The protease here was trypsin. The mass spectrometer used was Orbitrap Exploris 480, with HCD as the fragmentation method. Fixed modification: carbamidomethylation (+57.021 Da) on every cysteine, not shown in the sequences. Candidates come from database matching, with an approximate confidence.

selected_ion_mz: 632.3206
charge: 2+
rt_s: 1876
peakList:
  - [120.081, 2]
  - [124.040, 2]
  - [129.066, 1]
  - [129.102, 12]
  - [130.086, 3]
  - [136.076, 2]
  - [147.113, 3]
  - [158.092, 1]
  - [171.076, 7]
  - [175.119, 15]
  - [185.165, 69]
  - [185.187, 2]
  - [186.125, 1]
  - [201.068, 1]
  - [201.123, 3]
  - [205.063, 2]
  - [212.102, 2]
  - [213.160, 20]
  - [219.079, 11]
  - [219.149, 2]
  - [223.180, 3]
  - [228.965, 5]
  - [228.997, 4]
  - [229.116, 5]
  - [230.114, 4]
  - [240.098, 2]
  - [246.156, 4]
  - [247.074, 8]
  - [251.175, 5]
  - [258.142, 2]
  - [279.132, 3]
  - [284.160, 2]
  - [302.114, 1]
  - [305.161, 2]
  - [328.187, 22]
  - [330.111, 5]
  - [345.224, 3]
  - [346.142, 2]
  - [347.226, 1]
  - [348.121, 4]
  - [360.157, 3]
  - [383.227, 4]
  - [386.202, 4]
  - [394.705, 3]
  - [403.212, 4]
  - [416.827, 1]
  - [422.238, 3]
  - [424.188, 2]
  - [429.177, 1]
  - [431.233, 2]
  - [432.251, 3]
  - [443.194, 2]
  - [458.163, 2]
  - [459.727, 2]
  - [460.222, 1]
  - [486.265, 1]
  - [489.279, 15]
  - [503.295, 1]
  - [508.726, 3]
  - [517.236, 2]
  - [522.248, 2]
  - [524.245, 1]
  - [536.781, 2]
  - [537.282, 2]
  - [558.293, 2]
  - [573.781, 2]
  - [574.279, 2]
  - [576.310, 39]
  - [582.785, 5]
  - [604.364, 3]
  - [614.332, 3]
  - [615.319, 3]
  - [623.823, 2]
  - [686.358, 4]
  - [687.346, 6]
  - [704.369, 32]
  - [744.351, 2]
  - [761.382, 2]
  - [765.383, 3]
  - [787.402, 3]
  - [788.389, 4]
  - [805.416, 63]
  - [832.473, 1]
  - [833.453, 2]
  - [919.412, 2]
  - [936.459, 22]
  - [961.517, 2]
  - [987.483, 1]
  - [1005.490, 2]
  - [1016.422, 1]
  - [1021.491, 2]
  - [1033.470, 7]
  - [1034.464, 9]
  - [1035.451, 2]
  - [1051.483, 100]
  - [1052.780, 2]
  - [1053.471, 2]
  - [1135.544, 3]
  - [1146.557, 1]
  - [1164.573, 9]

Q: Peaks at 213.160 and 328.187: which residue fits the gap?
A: A residue mass of 115.027, that of asparagine (N) with deamidation, matches the observed gap of 115.027.

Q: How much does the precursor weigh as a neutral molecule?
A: M = (m/z − 1.00728) × 2 = 1262.627 Da.

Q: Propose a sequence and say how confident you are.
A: VLN[Deamidated]MTQSGSVAR 99%

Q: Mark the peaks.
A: y1 = 175.119; y2 = 246.156; y3 = 345.224; y5 = 489.279; y6 = 576.310; y7 = 704.369; y8 = 805.416; y8^2 = 403.212; y9 = 936.459; y10 = 1051.483; y11 = 1164.573; y11^2 = 582.785; b2 = 213.160; b3 = 328.187; b9 = 919.412; y1-17 = 158.092; y7-18 = 686.358; y7-17 = 687.346; y8-18 = 787.402; y8-17 = 788.389; y9-18^2 = 459.727; y9-17^2 = 460.222; y10-18 = 1033.470; y10-17 = 1034.464; y10-18^2 = 517.236; y11-18 = 1146.557; y11-18^2 = 573.781; y11-17^2 = 574.279; a2 = 185.165; int. LN[Deamidated]-28 = 201.123; int. TQ-18 = 212.102; int. N[Deamidated]M-28 = 219.079; int. LN[Deamidated] = 229.116; int. TQ = 230.114; int. N[Deamidated]M = 247.074; int. N[Deamidated]MT-18 = 330.111; int. N[Deamidated]MT = 348.121; int. LN[Deamidated]M = 360.157